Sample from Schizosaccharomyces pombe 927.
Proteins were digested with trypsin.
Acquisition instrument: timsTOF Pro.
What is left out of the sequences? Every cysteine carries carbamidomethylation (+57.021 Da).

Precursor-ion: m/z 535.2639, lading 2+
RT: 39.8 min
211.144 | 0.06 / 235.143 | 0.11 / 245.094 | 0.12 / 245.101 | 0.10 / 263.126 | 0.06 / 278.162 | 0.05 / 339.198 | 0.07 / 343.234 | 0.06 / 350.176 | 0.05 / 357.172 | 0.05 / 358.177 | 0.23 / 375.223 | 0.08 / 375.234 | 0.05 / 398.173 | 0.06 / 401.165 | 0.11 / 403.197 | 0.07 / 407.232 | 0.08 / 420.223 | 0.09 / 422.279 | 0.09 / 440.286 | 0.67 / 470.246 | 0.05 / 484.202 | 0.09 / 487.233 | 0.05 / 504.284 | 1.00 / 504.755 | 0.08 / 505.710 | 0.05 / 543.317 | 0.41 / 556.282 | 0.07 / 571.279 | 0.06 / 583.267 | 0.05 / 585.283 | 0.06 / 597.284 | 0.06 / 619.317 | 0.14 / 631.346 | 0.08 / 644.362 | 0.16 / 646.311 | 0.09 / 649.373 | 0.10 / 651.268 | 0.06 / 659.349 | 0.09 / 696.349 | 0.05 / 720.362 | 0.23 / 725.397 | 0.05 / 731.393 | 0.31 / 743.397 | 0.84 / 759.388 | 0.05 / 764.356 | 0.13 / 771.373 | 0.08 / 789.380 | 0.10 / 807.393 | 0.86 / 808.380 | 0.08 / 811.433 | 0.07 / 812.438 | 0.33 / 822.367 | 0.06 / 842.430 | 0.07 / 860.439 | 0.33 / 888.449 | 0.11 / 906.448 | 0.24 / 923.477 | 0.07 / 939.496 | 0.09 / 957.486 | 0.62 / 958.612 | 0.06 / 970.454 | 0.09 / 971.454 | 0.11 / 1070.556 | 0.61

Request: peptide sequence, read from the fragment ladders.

The neutral mass of the precursor (m/z 535.2639, 2+) is 1068.513 Da.

Take water plus a proton (19.018) as the start and read the y series from the C-terminus:
y 407.232: +388.214 = a gap of unknown composition
y 504.284: +97.052 = P
y 619.317: +115.033 = D
y 720.362: +101.045 = T
y 807.393: +87.031 = S
y 970.454: +163.061 = Y
Remaining mass between the last y ion and MH+: 99.07 = V

So far the sequence reads VYSTDP[388.214 Da], with masses in place of the unread parts.

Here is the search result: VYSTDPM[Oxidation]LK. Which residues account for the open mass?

M[Oxidation]LK accounts for the 388.214 gap (calc. 388.214).
Its calculated mass is 1068.516 Da, and the precursor gives 1068.513.

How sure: 0.99
Assigned peaks: {"y3": 407.232, "y4": 504.284, "y5": 619.317, "y6": 720.362, "y7": 807.393, "y8": 970.454, "b3": 350.176, "y3-CH4SO": 343.234, "y4-CH4SO": 440.286, "y7-CH4SO": 743.397, "y7-H2O": 789.380, "a2": 235.143, "internal PM[Oxidation]L": 358.177, "internal STDP": 401.165, "y8 13C": 971.454}
Probably co-isolated: LPESTPAVEK [z=2] - b2 211.144, y3 375.223, y5 543.317, y6 644.362, y7 731.393, y8 860.439, y9 957.486